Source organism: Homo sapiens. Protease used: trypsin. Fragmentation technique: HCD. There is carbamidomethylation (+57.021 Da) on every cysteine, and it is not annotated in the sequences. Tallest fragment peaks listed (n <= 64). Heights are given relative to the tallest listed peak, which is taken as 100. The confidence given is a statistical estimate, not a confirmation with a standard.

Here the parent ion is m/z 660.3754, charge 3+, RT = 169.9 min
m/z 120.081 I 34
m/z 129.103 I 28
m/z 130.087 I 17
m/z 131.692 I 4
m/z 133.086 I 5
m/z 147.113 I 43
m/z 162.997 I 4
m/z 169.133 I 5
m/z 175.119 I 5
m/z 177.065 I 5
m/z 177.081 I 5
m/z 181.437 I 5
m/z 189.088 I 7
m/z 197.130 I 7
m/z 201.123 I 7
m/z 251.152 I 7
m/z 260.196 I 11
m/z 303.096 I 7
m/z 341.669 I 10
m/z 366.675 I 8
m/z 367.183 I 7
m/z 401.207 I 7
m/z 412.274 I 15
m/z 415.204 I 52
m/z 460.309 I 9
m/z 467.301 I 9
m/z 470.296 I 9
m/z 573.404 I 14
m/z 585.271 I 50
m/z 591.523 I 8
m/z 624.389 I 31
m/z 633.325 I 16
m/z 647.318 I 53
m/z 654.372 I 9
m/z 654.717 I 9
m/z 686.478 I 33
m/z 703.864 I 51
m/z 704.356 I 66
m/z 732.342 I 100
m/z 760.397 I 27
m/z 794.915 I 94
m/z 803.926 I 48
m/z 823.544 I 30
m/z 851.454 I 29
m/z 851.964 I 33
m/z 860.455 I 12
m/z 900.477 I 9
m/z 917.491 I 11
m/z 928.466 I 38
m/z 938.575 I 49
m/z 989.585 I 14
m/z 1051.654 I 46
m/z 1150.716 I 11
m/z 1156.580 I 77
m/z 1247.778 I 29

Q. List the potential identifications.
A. GRNEQFPVLDHLLSIIK (99%)

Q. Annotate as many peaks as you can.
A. 147.113 y1, 260.196 y2, 460.309 y4, 573.404 y5, 686.478 y6, 823.544 y7, 412.274 y7²⁺, 938.575 y8, 1051.654 y9, 1150.716 y10, 1247.778 y11, 624.389 y11²⁺, 585.271 b5, 732.342 b6, 366.675 b6²⁺, 415.204 b7²⁺, 928.466 b8, 1156.580 b10, 647.318 b11²⁺, 703.864 b12²⁺, 760.397 b13²⁺, 803.926 b14²⁺, 860.455 b15²⁺, 129.103 y1-H2O, 130.087 y1-NH3, 794.915 b14-H2O²⁺, 851.454 b15-H2O²⁺, 851.964 b15-NH3²⁺, 654.372 p-H2O³⁺, 169.133 int(PV-CO), 197.130 int(PV), 201.123 int(LS), 251.152 int(HL), 120.081 F immonium